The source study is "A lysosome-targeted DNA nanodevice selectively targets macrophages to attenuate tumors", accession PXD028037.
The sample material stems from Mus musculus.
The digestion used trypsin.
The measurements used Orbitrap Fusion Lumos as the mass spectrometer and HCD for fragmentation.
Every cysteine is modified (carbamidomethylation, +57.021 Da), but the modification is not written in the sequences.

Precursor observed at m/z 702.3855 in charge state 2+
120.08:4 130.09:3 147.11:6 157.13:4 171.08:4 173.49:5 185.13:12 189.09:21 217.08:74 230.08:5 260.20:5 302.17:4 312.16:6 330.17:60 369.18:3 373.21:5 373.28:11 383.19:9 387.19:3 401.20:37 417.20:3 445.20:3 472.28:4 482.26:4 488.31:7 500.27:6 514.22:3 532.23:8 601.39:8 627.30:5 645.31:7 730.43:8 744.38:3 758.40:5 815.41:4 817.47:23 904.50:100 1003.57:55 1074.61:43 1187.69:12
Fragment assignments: 147.11 y(1) +K, 260.20 y(2) +L, 373.28 y(3) +L, 488.31 y(4) +D, 601.39 y(5) +L, 730.43 y(6) +E, 817.47 y(7) +S, 904.50 y(8) +S, 1003.57 y(9) +V, 1074.61 y(10) +A, 1187.69 y(11) +L, 217.08 b(2) +SE, 330.17 b(3) +L, 401.20 b(4) +A, 500.27 b(5) +V, 130.09 y(1)-NH3, 312.16 b(3)-H2O, 383.19 b(4)-H2O, 482.26 b(5)-H2O, 189.09 a(2), 302.17 a(3), 373.21 a(4), 472.28 a(5), 157.13 int LA-CO, 185.13 int LA, 417.20 int SSEL, 445.20 int SELD
Best candidate: SELAVSSELDLLK
Match probability: 99%
Elemental formula: C61H106N14O23; Bonds covered: 11 of 12; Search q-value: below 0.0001; Protein match: Galectin-3-binding protein (Lgals3bp, Q07797); Location: 311-323; Precursor neutral mass: 1402.756 Da; Stretches of unproven order: S1-E2